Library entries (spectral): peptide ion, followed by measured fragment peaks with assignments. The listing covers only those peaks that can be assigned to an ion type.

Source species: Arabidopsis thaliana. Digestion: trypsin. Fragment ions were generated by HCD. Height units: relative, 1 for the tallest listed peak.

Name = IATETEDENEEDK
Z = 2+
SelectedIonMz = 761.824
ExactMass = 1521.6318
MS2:
129.10 = 0.14 = y1-H2O
130.09 = 0.07 = y1-NH3
147.11 = 0.14 = y1
155.08 = 0.08 = internal AT-H2O
157.13 = 0.57 = a2
173.09 = 0.15 = internal AT
185.13 = 0.66 = b2
203.10 = 0.44 = internal TE-CO
213.09 = 0.19 = internal TE-H2O
231.10 = 0.36 = internal TE
244.09 = 0.07 = internal EN
245.08 = 0.09 = internal ED
262.14 = 0.25 = y2
268.17 = 0.18 = b3-H2O
286.18 = 0.16 = b3
314.13 = 0.11 = internal TET-H2O
332.15 = 0.05 = internal TET
346.13 = 0.05 = internal TED
373.17 = 0.13 = y3-H2O
391.18 = 0.18 = y3
403.18 = 0.05 = internal ATET
475.17 = 0.05 = internal ETED
488.16 = 0.09 = internal EDEN
502.21 = 0.08 = y4-H2O
520.23 = 0.19 = y4
634.27 = 0.34 = y5
660.75 = 0.08 = y11-H2O++
696.28 = 0.07 = y12-H2O++
696.78 = 0.08 = y12-H2O++ M+1
745.30 = 0.11 = y6-H2O
746.29 = 0.05 = y6-NH3
860.33 = 0.06 = y7-H2O
861.32 = 0.08 = y7-NH3
878.34 = 0.64 = y7
989.37 = 0.13 = y8-H2O
990.36 = 0.07 = y8-NH3
1007.38 = 0.47 = y8
1090.42 = 0.10 = y9-H2O
1091.41 = 0.10 = y9-NH3
1108.43 = 1.00 = y9
1219.46 = 0.17 = y10-H2O
1237.47 = 0.31 = y10
1320.50 = 0.09 = y11-H2O
1338.52 = 0.42 = y11
1392.53 = 0.06 = y12-NH3
1409.55 = 0.19 = y12
//
Estimated confidence: 0.99

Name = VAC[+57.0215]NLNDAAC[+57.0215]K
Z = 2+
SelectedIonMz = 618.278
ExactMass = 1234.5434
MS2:
129.10 = 1.00 = y1-H2O
130.09 = 0.43 = y1-NH3
133.04 = 0.84 = immonium C(cam)
143.12 = 0.82 = a2
147.11 = 0.72 = y1
171.11 = 0.54 = b2
307.14 = 0.73 = y2
378.18 = 0.40 = y3
449.22 = 0.50 = y4
564.25 = 0.38 = y5
678.29 = 0.95 = y6
791.37 = 0.64 = y7
905.42 = 0.70 = y8
1065.45 = 0.31 = y9
//
Estimated confidence: 0.99

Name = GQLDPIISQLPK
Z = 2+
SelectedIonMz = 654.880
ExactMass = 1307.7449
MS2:
158.09 = 0.05 = a2
169.06 = 0.47 = b2-NH3
183.15 = 0.17 = internal PI-CO
186.09 = 1.00 = b2
211.14 = 0.18 = internal PI
216.10 = 0.04 = internal SQ
226.16 = 0.04 = y2-H2O
244.17 = 0.32 = y2
282.14 = 0.04 = b3-NH3
299.17 = 0.09 = b3
311.17 = 0.05 = internal ISQ-H2O
324.23 = 0.11 = internal PII
326.17 = 0.13 = internal LDP
329.18 = 0.11 = internal ISQ
357.25 = 0.08 = y3
397.17 = 0.09 = b4-NH3
411.26 = 0.08 = internal PIIS
414.20 = 0.04 = b4
439.26 = 0.10 = internal LDPI
442.27 = 0.07 = internal IISQ
448.29 = 0.09 = y8++
539.32 = 0.21 = internal PIISQ
572.34 = 0.21 = y5
652.41 = 0.24 = internal PIISQL
685.43 = 0.31 = y6
798.51 = 0.07 = y7
895.57 = 0.59 = y8
1010.59 = 0.15 = y9
1123.68 = 0.08 = y10
//
Estimated confidence: 0.99